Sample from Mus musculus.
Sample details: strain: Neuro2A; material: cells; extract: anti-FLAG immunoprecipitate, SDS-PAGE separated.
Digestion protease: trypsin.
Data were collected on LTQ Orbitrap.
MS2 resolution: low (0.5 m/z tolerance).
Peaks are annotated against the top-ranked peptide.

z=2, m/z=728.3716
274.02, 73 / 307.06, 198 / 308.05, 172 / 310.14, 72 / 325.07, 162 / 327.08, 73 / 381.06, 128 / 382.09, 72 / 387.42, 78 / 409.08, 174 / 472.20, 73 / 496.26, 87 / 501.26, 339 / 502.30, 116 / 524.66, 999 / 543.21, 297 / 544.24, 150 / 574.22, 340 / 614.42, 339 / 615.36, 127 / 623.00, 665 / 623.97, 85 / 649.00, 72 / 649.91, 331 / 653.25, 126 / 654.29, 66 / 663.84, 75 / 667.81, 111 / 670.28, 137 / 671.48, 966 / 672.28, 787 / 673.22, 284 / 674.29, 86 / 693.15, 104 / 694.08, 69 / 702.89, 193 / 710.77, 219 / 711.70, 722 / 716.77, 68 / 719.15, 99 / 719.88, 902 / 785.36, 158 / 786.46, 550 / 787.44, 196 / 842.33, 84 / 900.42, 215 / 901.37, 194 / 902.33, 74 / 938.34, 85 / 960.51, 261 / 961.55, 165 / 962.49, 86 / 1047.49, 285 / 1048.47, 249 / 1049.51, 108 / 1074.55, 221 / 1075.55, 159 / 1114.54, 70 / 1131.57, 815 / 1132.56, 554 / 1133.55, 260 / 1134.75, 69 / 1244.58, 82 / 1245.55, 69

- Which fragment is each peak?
  387.42 -> y3 | 501.26 -> y4 | 614.42 -> y5 | 786.46 -> y7 | 960.51 -> y8 | 1074.55 -> y9 | 1131.57 -> y10 | 1244.58 -> y11 | 623.00 -> y11²⁺ | 671.48 -> y12²⁺ | 325.07 -> b3 | 496.26 -> b5 | 670.28 -> b6 | 842.33 -> b8 | 1114.54 -> y10-NH3 | 653.25 -> b6-NH3 | 938.34 -> b9-NH3 | 502.30 -> y4 13C | 615.36 -> y5 13C | 654.29 -> b6-NH3 13C | 787.44 -> y7 13C | 961.55 -> y8 13C | 1075.55 -> y9 13C | 1132.56 -> y10 13C | 1245.55 -> y11 13C

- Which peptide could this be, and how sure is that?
  NPLGNC[Propionamide]GDINLVR
Chance of being right: 90%

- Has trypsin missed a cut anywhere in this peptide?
  It has none.

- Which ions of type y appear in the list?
  y3, y4, y5, y7, y8, y9, y10, y11 and y12.